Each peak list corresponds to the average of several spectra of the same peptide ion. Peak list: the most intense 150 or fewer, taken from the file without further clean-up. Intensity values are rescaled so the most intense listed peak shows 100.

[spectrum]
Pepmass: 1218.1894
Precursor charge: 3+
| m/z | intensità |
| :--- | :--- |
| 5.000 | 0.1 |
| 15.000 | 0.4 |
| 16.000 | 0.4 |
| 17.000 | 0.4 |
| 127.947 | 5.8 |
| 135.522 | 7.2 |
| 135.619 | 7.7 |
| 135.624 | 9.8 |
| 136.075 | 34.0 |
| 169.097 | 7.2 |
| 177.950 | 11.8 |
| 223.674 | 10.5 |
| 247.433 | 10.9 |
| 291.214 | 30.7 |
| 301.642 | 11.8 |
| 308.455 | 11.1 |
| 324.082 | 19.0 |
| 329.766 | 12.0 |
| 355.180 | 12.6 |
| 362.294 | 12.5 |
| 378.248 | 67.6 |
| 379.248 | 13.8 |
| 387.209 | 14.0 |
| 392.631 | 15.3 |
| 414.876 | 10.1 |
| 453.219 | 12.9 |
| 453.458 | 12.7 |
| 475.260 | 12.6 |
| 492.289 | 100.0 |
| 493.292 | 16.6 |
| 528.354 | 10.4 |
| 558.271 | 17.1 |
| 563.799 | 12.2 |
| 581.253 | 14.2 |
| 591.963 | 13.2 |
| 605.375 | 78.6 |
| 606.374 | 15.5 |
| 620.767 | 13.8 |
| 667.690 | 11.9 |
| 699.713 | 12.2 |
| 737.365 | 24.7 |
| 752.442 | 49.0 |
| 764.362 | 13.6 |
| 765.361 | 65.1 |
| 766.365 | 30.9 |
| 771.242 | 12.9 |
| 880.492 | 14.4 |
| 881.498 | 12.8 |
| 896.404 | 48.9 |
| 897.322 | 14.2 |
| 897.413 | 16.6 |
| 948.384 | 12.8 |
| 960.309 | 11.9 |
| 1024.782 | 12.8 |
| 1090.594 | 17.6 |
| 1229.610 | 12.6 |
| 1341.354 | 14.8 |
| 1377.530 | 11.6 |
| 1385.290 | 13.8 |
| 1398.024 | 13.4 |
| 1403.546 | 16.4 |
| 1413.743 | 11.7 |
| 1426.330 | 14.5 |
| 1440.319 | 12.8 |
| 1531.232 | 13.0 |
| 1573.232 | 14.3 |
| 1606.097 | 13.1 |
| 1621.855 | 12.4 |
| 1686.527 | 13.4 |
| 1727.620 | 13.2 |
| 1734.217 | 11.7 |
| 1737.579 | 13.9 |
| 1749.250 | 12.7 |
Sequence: (itraq4)-QNTNYMYNDNEDYFDDLDDNEQFLNSK(itraq4) 90%
Calculated monoisotopic mass: 3651.5464 Da
Bonds covered: 9 of 26
Order taken from the database: Q1-N2, T3-Y5, Y7-E21
What each peak is:
ion	m/z
y3	492.289
y4	605.375
y2	378.248
b5	765.361
y5	752.442
b6	896.404
imm Y	136.075
b5 isotope	766.365
y1	291.214
a5	737.365
b6 isotope	897.413
y3 isotope	493.292
y4 isotope	606.374
y6	880.492
b2	387.209
y2 isotope	379.248
y6 isotope	881.498
y3-NH3	475.260

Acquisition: Sample species: Plasmodium falciparum. Fragment ions were generated by HCD.